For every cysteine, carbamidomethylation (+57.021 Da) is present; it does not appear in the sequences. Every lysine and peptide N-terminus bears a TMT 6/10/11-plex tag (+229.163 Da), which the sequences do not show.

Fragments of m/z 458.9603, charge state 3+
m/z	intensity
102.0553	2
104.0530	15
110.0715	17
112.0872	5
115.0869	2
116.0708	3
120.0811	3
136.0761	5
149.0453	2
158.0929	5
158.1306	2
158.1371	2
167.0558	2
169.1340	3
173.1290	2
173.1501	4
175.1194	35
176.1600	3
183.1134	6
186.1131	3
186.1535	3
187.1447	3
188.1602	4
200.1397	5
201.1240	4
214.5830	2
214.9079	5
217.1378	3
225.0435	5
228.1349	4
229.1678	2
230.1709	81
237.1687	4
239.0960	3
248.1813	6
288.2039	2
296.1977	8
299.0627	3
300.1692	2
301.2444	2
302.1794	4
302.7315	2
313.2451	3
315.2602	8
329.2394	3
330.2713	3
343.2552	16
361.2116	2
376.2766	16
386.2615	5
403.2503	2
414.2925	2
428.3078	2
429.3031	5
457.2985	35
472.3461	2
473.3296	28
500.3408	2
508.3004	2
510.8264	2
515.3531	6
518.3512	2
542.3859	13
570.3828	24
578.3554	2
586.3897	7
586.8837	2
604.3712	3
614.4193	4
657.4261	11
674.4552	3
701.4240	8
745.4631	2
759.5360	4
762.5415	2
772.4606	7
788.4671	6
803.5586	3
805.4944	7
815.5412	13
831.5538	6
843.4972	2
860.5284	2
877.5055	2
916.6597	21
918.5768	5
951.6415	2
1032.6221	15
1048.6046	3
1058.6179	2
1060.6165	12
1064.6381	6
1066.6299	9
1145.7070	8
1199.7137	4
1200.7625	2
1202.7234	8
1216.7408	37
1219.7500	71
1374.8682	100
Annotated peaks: {"175.1194": "y1 +R", "674.4552": "y4 +AAK", "805.4944": "y5 +M", "403.2503": "y5²⁺", "918.5768": "y6 +I", "1032.6221": "y7 +N", "343.2552": "b1 +L", "457.2985": "b2 +N", "570.3828": "b3 +I", "701.4240": "b4 +M", "772.4606": "b5 +A", "843.4972": "b6 +A", "1200.7625": "b7 +K", "158.0929": "y1-NH3", "515.3531": "y2-NH3", "586.3897": "y3-NH3", "657.4261": "y4-NH3", "788.4671": "y5-NH3", "508.3004": "y7-NH3²⁺", "315.2602": "a1", "429.3031": "a2", "542.3859": "a3", "1374.8682": "precursor", "500.3408": "internal AAK", "104.0530": "imm. M", "112.0872": "imm. R-NH3", "230.1709": "whole tag"}
Top candidate: LNIMAAKR (confidence 0.99)
Molecular formula: C55[13C]8H113N15[15N]2O14S
Matched intensity: 49%
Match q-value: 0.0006
Species: Homo sapiens
Precursor neutral mass: 1373.859 Da

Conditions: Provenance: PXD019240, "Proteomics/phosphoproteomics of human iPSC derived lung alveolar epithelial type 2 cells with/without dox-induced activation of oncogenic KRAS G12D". Derived from Homo sapiens. Conditions of this sample: strain: iPSC line with NKX2-1 GFP and SFTPC tdTomato reporters; material: iPSC-derived alveolar epithelial type 2 cells; genotype: doxycycline-inducible KRAS G12D in AAVS1; extract: whole proteome; tmt mix: doxycycline vs vehicle. Enzyme used for proteolysis: trypsin. The data come from Q Exactive HF-X. Charge deconvolution was applied to those fragments whose charge was readable.